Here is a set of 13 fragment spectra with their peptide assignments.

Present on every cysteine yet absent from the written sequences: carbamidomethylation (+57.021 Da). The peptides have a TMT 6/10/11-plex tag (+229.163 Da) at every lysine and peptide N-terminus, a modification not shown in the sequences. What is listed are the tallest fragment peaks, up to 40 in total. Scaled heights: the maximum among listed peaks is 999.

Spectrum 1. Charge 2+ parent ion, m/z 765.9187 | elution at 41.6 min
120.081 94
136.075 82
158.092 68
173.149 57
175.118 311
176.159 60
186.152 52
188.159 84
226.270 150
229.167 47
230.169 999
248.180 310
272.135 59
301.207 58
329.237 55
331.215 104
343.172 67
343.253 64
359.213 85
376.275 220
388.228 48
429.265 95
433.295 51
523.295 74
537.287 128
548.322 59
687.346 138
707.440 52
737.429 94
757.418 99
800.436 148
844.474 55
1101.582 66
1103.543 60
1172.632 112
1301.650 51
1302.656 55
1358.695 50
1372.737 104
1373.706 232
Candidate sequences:
- EAGAELLTEVNR (high)
Cleavages seen: 6 of 11; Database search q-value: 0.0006
Assignments: cleaved tag at 230.169 | y1 at 175.118 | b6 at 800.436 | b5 at 687.346 | y11 at 1172.632 | a1 at 331.215 | p-NH3++ at 757.418 | b1 at 359.213 | y1-NH3 at 158.092 | y10 at 1101.582 | y2-NH3 at 272.135 | y7 at 844.474 | y3 at 388.228

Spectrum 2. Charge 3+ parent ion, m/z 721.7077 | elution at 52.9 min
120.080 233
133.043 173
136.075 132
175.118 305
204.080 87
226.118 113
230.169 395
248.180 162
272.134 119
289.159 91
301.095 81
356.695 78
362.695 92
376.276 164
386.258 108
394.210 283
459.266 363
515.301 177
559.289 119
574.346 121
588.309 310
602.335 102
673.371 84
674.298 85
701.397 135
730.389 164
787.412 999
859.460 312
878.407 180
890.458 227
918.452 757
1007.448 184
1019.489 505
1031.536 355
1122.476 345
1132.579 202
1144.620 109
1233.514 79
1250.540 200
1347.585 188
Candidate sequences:
- GVESQGMLLCASIEGINR (high)
Cleavages seen: 14 of 17; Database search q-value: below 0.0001
Assignments: b6 at 787.412 | b7 at 918.452 | y9 at 1019.489 | cleaved tag at 230.169 | y4 at 459.266 | b8 at 1031.536 | y8 at 859.460 | y5 at 588.309 | y1 at 175.118 | a7 at 890.458 | y10 at 1132.579 | b3 at 515.301 | imm. C(cam) at 133.043 | b5 at 730.389 | y6 at 701.397 | y2-NH3 at 272.134 | b9 at 1144.620 | b2 at 386.258 | b4 at 602.335 | y2 at 289.159

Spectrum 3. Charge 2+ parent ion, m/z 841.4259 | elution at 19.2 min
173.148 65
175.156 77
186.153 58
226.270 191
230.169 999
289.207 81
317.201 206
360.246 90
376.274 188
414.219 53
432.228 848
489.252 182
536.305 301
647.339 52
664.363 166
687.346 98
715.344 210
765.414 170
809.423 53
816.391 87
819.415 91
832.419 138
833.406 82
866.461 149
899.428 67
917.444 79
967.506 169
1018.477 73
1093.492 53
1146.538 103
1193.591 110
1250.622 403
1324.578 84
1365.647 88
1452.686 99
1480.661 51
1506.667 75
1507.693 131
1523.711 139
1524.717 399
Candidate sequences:
- SDGPETTTQCK (high)
Cleavages seen: 9 of 10; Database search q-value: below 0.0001
Assignments: cleaved tag at 230.169 | b2 at 432.228 | y9 at 1250.622 | y2 at 536.305 | b5 at 715.344 | b1 at 317.201 | y1 at 376.274 | b3 at 489.252 | y4 at 765.414 | y6 at 967.506 | y3 at 664.363 | y5 at 866.461 | p-H2O++ at 832.419 | y8 at 1193.591 | b9 at 1146.538 | a5 at 687.346 | y10 at 1365.647 | b6 at 816.391 | a1 at 289.207 | b7 at 917.444 | b8 at 1018.477 | b7-H2O at 899.428 | b2-H2O at 414.219 | y3-NH3 at 647.339

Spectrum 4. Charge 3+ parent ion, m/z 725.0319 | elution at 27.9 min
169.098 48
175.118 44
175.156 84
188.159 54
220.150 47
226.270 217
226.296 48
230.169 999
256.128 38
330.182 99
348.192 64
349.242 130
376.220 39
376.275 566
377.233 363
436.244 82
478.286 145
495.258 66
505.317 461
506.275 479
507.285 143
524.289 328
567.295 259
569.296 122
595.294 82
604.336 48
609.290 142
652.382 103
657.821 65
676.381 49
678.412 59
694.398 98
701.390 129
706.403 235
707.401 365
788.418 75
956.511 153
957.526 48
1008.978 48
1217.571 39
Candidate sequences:
- LREQDCGEPASPAASISR (fairly high)
Cleavages seen: 7 of 17; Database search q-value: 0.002
Assignments: cleaved tag at 230.169 | y10 at 956.511 | b8++ at 609.290 | y7 at 701.390 | b5++ at 436.244 | y8 at 788.418 | b9++ at 657.821 | y6 at 604.336 | y1 at 175.118 | b8 at 1217.571

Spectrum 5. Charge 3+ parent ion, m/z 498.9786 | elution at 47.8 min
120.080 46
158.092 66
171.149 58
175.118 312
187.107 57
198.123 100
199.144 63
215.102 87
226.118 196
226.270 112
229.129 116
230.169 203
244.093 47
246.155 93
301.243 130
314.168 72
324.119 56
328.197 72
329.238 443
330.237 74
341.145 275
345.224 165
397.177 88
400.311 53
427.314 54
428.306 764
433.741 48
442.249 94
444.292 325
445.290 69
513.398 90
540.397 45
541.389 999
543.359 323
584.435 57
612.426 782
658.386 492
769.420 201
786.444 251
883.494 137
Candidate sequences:
- VVLAPQDVVVAR (high)
Cleavages seen: 11 of 11; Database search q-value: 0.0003
Assignments: b3 at 541.389 | b4 at 612.426 | b2 at 428.306 | y6 at 658.386 | b1 at 329.238 | y4 at 444.292 | y5 at 543.359 | y1 at 175.118 | internal-PQD at 341.145 | y7 at 786.444 | cleaved tag at 230.169 | y7-NH3 at 769.420 | internal-PQ at 226.118 | y3 at 345.224 | y8 at 883.494 | a1 at 301.243 | y2-NH3 at 229.129 | internal-PQ-CO at 198.123 | y8++ at 442.249 | y2 at 246.155 | a3 at 513.398 | internal-DV at 215.102 | y3-NH3 at 328.197 | internal-DVV at 314.168 | y1-NH3 at 158.092 | internal-VV at 199.144 | internal-VV-CO at 171.149 | internal-DV-CO at 187.107 | a4 at 584.435 | a2 at 400.311 | y8-NH3++ at 433.741 | internal-QD at 244.093

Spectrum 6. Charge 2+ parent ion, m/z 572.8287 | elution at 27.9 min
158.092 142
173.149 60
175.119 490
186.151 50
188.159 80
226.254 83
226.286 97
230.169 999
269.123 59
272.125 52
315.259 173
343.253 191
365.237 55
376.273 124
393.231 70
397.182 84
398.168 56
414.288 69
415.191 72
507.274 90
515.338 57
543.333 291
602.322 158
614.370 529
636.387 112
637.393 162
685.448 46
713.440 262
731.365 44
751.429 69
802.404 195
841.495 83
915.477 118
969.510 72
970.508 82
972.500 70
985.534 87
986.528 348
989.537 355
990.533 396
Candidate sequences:
- LAEAVQER (high)
Cleavages seen: 7 of 7; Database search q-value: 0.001
Assignments: cleaved tag at 230.169 | b4 at 614.370 | y1 at 175.119 | b3 at 543.333 | b5 at 713.440 | y7 at 802.404 | b1 at 343.253 | a1 at 315.259 | y5 at 602.322 | y1-NH3 at 158.092 | b6 at 841.495 | y3-NH3 at 415.191 | b2 at 414.288 | a3 at 515.338 | internal-AEA at 272.125 | y6 at 731.365

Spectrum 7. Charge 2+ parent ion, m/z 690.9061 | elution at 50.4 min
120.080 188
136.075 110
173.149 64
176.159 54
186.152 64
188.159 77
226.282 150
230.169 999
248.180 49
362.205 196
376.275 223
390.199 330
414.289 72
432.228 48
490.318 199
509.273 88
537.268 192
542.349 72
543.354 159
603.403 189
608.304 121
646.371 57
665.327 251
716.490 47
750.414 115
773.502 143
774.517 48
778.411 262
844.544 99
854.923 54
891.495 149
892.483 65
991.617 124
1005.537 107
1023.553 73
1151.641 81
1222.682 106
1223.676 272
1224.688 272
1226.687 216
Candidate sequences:
- CFAGLLNK (high)
Cleavages seen: 7 of 7; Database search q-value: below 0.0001
Assignments: cleaved tag at 230.169 | b1 at 390.199 | b5 at 778.411 | b4 at 665.327 | y1 at 376.275 | y2 at 490.318 | a1 at 362.205 | b2 at 537.268 | y3 at 603.403 | imm. F at 120.080 | b6 at 891.495 | y5 at 773.502 | y7 at 991.617 | b3 at 608.304 | a5 at 750.414 | b7 at 1005.537 | y6 at 844.544 | a2 at 509.273 | y4 at 716.490

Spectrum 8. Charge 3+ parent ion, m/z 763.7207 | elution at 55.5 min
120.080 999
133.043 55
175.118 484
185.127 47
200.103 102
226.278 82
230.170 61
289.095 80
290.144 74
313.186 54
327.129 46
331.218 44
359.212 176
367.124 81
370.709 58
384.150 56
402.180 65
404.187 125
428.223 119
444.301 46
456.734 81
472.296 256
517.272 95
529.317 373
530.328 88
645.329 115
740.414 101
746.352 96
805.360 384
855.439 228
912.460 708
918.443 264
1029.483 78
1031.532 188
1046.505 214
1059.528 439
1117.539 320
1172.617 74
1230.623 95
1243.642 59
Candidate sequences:
- EIGPNDGFLAQLCQLNDR (high)
Cleavages seen: 16 of 17; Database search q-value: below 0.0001
Assignments: imm. F at 120.080 | b7 at 912.460 | y1 at 175.118 | b8 at 1059.528 | y6 at 805.360 | b3 at 529.317 | y9 at 1117.539 | y7 at 918.443 | b2 at 472.296 | b6 at 855.439 | y8 at 1046.505 | a8 at 1031.532 | b1 at 359.212 | y3 at 404.187 | y5 at 645.329 | internal-AQ at 200.103 | b5 at 740.414 | y10 at 1230.623 | y4 at 517.272 | internal-CQ at 289.095 | y8-NH3 at 1029.483 | b9 at 1172.617 | y2 at 290.144 | internal-QLC at 402.180 | cleaved tag at 230.170 | b10 at 1243.642 | internal-GPND at 384.150 | imm. C(cam) at 133.043 | internal-LAQ at 313.186 | internal-LA at 185.127 | internal-PND at 327.129 | a2 at 444.301 | a1 at 331.218

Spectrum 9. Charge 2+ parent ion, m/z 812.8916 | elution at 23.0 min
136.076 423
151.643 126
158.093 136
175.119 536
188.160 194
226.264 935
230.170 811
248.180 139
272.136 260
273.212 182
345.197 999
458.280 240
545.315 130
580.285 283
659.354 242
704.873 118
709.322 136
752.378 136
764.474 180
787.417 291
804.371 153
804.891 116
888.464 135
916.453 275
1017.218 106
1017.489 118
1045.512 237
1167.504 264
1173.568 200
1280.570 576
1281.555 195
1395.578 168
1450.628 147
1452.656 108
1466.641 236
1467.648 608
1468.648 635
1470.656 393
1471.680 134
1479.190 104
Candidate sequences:
- DLSNQEEQYNR (high)
Cleavages seen: 9 of 10; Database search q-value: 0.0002
Assignments: b1 at 345.197 | cleaved tag at 230.170 | y10 at 1280.570 | y1 at 175.119 | imm. Y at 136.076 | b5 at 787.417 | y4 at 580.285 | b6 at 916.453 | y9 at 1167.504 | y2-NH3 at 272.136 | b4 at 659.354 | b2 at 458.280 | b7 at 1045.512 | b8 at 1173.568 | p-NH3++ at 804.371 | y5 at 709.322 | y1-NH3 at 158.093 | a6 at 888.464 | b3 at 545.315

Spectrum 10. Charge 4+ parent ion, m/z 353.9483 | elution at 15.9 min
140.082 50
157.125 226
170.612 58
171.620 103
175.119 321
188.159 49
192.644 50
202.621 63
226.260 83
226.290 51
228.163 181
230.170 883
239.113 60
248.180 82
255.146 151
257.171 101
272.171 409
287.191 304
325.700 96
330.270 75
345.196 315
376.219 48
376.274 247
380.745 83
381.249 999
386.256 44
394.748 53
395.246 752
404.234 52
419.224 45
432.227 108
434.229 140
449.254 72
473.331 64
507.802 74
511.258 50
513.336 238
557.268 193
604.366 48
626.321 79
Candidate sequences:
- GM(+15.99)LDTHHK (high)
Cleavages seen: 6 of 7; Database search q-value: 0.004
Assignments: cleaved tag at 230.170 | b1 at 287.191 | y1 at 376.274 | y2 at 513.336 | b2 at 434.229 | y2++ at 257.171 | y3++ at 325.700 | y4++ at 376.219

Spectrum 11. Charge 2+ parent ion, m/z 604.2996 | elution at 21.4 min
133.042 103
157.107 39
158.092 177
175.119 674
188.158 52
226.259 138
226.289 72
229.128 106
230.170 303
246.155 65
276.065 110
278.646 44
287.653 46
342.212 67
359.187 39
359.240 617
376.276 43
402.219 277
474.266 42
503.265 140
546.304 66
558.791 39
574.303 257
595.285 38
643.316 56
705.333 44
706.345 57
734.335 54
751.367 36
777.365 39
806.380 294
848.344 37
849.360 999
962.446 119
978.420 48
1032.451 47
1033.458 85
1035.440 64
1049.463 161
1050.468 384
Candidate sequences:
- GDTACDLAR (high)
Cleavages seen: 7 of 8; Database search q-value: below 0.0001
Assignments: b6 at 849.360 | y1 at 175.119 | y3 at 359.240 | cleaved tag at 230.170 | y7 at 806.380 | b2 at 402.219 | b4 at 574.303 | y1-NH3 at 158.092 | b3 at 503.265 | b7 at 962.446 | internal-CD at 276.065 | y2-NH3 at 229.128 | imm. C(cam) at 133.042 | y3-NH3 at 342.212 | a4 at 546.304 | y2 at 246.155 | b5 at 734.335 | y6 at 705.333 | y4 at 474.266 | y1-H2O at 157.107

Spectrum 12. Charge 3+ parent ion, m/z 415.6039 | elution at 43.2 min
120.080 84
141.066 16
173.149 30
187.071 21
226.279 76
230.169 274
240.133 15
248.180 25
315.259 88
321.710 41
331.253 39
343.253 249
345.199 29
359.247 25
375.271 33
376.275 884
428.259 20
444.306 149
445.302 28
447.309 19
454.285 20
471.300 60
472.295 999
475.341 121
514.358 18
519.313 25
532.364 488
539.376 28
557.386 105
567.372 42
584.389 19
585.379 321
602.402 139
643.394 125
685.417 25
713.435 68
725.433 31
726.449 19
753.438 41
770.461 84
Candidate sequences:
- LELQGVK (high)
Cleavages seen: 6 of 6; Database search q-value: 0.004
Assignments: b2 at 472.295 | y1 at 376.275 | y3 at 532.364 | b3 at 585.379 | cleaved tag at 230.169 | b1 at 343.253 | a2 at 444.306 | y4-NH3 at 643.394 | y2 at 475.341 | a3 at 557.386 | a1 at 315.259 | b5 at 770.461 | b4 at 713.435 | b3-H2O at 567.372 | b5-NH3 at 753.438 | y1-NH3 at 359.247 | b2-H2O at 454.285

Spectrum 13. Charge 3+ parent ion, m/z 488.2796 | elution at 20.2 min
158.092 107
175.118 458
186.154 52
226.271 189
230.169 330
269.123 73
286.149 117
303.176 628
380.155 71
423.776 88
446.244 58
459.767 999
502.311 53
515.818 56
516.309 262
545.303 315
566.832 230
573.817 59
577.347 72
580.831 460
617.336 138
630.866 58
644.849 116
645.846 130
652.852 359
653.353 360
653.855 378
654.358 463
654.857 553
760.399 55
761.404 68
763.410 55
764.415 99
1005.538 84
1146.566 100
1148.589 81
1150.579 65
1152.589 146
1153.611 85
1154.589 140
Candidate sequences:
- SEKDLEQR (high)
Cleavages seen: 6 of 7; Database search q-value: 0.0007
Assignments: b4++ at 459.767 | y2 at 303.176 | b6++ at 580.831 | y1 at 175.118 | cleaved tag at 230.169 | y4 at 545.303 | b5++ at 516.309 | y2-NH3 at 286.149 | y1-NH3 at 158.092 | y7++ at 573.817 | b2 at 446.244

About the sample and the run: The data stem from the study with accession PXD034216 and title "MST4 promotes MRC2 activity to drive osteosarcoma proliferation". Sample: Homo sapiens. Conditions of this sample: strain: SaOS-2; material: osteosarcoma cells; tmt mix: MST4 overexpression and empty vector control, three replicates each. Digestion protease: trypsin. Instrument: Orbitrap Fusion, HCD.